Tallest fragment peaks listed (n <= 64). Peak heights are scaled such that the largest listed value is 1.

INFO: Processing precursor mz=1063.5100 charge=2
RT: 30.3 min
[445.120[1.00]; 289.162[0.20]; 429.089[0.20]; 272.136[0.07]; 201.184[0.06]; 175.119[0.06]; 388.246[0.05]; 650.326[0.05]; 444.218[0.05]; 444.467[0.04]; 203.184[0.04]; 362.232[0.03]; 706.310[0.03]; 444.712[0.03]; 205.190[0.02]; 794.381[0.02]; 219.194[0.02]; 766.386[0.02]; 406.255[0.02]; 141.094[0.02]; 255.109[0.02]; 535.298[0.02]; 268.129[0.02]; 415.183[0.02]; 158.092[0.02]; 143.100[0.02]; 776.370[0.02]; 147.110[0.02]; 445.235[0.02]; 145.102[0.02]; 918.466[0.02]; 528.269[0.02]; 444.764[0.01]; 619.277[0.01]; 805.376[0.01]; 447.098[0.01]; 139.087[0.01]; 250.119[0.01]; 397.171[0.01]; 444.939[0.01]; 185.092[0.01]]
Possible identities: {"[+304.2054]-TEDGSPSTELVSGASDNR": 0.99}
PTMs: an iTRAQ 8-plex tag on the N-terminus; Precursor mass error: -1.1 ppm; Share of listed intensity explained: 26%; Bonds covered: 10 of 17; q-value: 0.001; Protein: Elongator complex protein 2 (Elp2, Q496Z0)
Ions assigned: 158.092 -> y1-NH3 | 175.119 -> y1 | 272.136 -> y2-NH3 | 289.162 -> y2 | 406.255 -> b1 | 415.183 -> int(PSTE) | 528.269 -> int(PSTEL) | 535.298 -> b2 | 619.277 -> y6 | 650.326 -> b3 | 706.310 -> y7 | 766.386 -> a5 | 776.370 -> b5-H2O | 794.381 -> b5 | 805.376 -> y8 | 918.466 -> y9

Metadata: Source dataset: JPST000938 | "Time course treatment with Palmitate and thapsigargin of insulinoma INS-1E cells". Organism: Rattus rattus. Conditions of this sample: material: INS-1E insulinoma cells; strain: INS-1E. Protein cleavage by trypsin. Note that the data were acquired on LTQ Orbitrap Velos with HCD fragmentation.